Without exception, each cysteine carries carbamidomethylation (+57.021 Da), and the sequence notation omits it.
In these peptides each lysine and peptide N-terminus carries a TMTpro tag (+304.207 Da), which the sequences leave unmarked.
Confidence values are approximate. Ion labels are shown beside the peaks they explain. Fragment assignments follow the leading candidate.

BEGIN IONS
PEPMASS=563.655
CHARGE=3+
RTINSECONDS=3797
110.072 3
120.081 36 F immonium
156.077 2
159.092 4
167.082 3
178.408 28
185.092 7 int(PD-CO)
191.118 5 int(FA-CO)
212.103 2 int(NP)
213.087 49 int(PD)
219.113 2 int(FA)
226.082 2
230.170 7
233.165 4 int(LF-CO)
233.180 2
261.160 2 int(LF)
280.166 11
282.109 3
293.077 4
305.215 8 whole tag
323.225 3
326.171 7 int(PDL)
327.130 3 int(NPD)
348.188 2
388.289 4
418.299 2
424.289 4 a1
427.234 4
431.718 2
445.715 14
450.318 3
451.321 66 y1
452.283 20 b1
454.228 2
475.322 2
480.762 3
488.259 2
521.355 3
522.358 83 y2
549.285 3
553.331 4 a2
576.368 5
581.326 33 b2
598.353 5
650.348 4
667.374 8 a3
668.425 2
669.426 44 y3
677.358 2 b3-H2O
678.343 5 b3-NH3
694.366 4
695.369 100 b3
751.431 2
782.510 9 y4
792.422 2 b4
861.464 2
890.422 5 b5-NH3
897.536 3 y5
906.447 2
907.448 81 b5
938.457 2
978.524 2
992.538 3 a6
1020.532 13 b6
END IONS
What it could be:
  FENPDLFAK [0.99]
Molecular formula: C67[13C]14H123N13[15N]4O21; Calculated mass: 1687.9431 Da; Matched intensity: 81%; Cleavages seen: 8 of 8; Species: Homo sapiens; Residues whose order the peaks leave open: none

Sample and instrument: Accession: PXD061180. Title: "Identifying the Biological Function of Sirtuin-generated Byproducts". Sample from Homo sapiens. Experimental condition: strain: HCT116; material: cell lysate; extract: soluble fraction after 48-58 °C heat gradient; multiplexed treatments: water control, O-acetyl-ADP-ribose, ADP-ribose, nicotinamide, NAD, AMP (1 mM each). Digestion of the proteins employed trypsin. Acquisition details: instrument Orbitrap Fusion Lumos, fragmentation HCD.